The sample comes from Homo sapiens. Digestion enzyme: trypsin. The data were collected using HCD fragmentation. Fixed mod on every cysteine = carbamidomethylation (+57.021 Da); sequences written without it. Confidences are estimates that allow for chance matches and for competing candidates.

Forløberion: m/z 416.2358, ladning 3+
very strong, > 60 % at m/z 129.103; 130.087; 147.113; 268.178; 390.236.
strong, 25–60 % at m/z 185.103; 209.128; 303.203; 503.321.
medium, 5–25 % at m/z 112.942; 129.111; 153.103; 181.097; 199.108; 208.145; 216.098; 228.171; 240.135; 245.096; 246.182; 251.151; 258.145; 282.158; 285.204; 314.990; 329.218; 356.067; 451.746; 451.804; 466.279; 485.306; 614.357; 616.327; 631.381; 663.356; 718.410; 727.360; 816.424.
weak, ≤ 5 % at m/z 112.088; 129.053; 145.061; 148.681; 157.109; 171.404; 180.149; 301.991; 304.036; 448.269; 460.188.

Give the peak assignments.
y1 +K 147.113; y2 +V 246.182; y3 +G 303.203; y4 +S 390.236; y5 +I 503.321; y6 +Q 631.381; y7 +S 718.410; b2 +KR 285.204; b5 +PM(ox)S 616.327; y1-H2O 129.103; y1-NH3 130.087; y2-H2O 228.171; y5-H2O 485.306; y6-NH3 614.357; b2-NH3 268.178; b6-NH3 727.360; int SG 145.061; int SQ 216.098; int ISG-H2O 240.135; int PM(ox) 245.096; int ISG 258.145; int PM(ox)SQ 460.188; immonium R-NH3 112.088

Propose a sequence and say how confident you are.
#1 KRPM(ox)SQISGVK, probability 99%

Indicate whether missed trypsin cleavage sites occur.
n = 1; after K1.

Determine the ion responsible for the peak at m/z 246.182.
Ion y2 is the peak at m/z 246.182: the last 2 residues (VK), charge 1+.

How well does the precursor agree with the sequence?
Referenced to the computed m/z of 416.2361, the error is -0.6 ppm.